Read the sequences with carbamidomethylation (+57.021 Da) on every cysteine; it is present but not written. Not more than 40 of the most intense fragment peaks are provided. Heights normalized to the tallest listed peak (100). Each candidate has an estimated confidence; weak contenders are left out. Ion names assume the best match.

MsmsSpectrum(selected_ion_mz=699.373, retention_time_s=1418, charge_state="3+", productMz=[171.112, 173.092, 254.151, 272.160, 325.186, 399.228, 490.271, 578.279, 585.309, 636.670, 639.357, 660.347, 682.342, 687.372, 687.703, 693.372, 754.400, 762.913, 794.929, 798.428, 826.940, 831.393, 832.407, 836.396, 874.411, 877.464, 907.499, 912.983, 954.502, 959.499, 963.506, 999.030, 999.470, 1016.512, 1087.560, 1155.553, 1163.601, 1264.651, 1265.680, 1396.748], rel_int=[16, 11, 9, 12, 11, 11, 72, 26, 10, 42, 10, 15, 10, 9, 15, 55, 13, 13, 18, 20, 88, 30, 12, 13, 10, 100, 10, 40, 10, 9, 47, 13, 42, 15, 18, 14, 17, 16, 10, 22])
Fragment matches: b2 (171.11), int AT (173.09), b3-H2O (254.15), b3 (272.16), b4-H2O (325.19), y4 (490.27), precursor-H2O+++ (693.37), y14-NH3++ (754.40), y14++ (762.91), b17-H2O++ (794.93), y15++ (798.43), y16++ (826.94), y7 (831.39), y17++ (877.46), y18++ (912.98), y19-H2O++ (954.50), y19++ (963.51), y20++ (999.03), y9 (1016.51), y13 (1396.75)
Sequences that fit:
#1 VATATGAQPIVAGKPEDPM[+15.9949]VK (95%)
Modifications: oxidation on M19; Theoretical neutral mass: 2095.0983 Da; Protein: Putative hydrolase YutF (yutF, A0A0D8FXI2); Location: 168-188; Neutral mass: 2095.097 Da; Cleavage: one end was not made by the enzyme

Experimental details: This one is from Ferrimicrobium acidiphilum DSM 19497. Sample details: strain: DSM 19497; material: cells. Proteolysis was carried out with trypsin. Acquired on Orbitrap Fusion with HCD.